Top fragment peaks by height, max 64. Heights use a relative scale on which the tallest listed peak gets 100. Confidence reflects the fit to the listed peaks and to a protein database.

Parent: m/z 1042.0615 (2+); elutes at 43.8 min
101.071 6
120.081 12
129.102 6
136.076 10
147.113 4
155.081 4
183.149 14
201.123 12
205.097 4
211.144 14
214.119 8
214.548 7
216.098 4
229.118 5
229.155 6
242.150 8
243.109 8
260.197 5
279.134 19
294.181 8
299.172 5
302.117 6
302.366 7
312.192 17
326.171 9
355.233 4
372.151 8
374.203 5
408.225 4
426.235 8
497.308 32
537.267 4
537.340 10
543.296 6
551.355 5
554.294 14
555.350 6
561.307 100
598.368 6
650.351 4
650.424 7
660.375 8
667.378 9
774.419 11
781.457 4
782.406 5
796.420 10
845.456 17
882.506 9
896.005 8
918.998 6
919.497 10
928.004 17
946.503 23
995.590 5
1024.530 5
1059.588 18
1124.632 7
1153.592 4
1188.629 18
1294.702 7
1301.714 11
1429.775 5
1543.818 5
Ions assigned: 147.113 y1, 260.197 y2, 561.307 y5, 660.375 y6, 774.419 y7, 845.456 y8, 946.503 y9, 1059.588 y10, 1188.629 y11, 1301.714 y12, 1429.775 y13, 1543.818 y14, 928.004 y17^2, 229.118 b2, 326.171 b3, 782.406 b7, 1024.530 b9, 129.102 y1-H2O, 497.308 y5-CH4SO, 781.457 y8-CH4SO, 882.506 y9-CH4SO, 995.590 y10-CH4SO, 1124.632 y11-CH4SO, 896.005 y17-CH4SO^2, 918.998 y17-H2O^2, 919.497 y17-NH3^2, 201.123 a2, 155.081 internal-PG, 183.149 internal-IP-CO, 211.144 internal-IP, 214.119 internal-NV, 216.098 internal-TN, 242.150 internal-QL, 243.109 internal-NQ, 294.181 internal-PLT-H2O, 302.117 internal-PGM(+15.99), 312.192 internal-PLT, 426.235 internal-PLTN, 554.294 internal-PLTNQ, 667.378 internal-PLTNQL, 101.071 imm. Q
Best match: DIPLTNQLELTANVPGM(+15.99)LK - 0.98
PTMs: oxidation on M17 | Formula: C91H155N23O30S | Precursor error: +2.6 ppm | Intensity explained: 75% | Bond coverage: 14 of 18 | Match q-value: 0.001 | Order taken from the database: D1-I2, L4-T5, P15-M17

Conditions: Organism of origin: Legionella pneumophila. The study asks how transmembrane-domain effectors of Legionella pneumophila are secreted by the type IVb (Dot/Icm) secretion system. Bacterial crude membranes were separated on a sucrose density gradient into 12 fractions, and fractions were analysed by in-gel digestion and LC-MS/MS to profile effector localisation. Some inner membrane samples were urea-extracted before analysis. The enzyme used for digestion was trypsin. For these measurements the instrument was Q Exactive and fragmentation was done by HCD.